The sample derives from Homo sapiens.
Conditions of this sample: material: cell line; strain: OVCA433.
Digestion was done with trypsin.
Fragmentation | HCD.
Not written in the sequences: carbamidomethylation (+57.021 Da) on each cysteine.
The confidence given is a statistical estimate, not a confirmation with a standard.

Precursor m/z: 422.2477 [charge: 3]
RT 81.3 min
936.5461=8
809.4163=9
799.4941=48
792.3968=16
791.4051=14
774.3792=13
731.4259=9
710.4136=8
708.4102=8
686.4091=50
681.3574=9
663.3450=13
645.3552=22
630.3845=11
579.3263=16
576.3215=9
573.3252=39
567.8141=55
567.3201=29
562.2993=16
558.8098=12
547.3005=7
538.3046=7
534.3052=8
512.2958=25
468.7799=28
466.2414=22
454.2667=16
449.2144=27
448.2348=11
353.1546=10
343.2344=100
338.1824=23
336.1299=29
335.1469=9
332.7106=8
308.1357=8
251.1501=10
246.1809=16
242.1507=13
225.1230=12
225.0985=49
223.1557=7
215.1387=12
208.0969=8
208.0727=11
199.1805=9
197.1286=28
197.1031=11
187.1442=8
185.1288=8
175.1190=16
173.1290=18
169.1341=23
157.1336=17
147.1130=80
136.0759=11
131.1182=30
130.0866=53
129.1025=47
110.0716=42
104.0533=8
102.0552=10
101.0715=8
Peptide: LQSHLLTEPVK
Confidence in the match: firm, 99%
Formula: C57H97N15O17; Explained intensity: 74%; Cleavages seen: 9 of 10; From protein: Tripartite motif-containing protein 16 (TRIM16, O95361); Organism: Homo sapiens
Annotation: y3 (343.2344), y1 (147.1130), y10-NH3++ (567.8141), y1-NH3 (130.0866), y6 (686.4091), int(SH) (225.0985), y7 (799.4941), y1-H2O (129.1025), imm. H (110.0716), y5 (573.3252), y10-H2O++ (567.3201), int(PV) (197.1286), y8++ (468.7799), b4-NH3 (449.2144), y9++ (512.2958), int(PV-CO) (169.1341), int(SHL) (338.1824), b4 (466.2414), b5 (579.3263), y2 (246.1809), b5-NH3 (562.2993), y4-H2O (454.2667), b2 (242.1507), int(LT) (215.1387), b2-NH3 (225.1230), b4-H2O (448.2348), int(SH-CO) (197.1031), int(QSH) (353.1546), imm. E (102.0552), int(HL) (251.1501), y10++ (576.3215), int(QSH-H2O) (335.1469), imm. Q (101.0715), y8 (936.5461), int(LT-CO) (187.1442), int(HL-CO) (223.1557)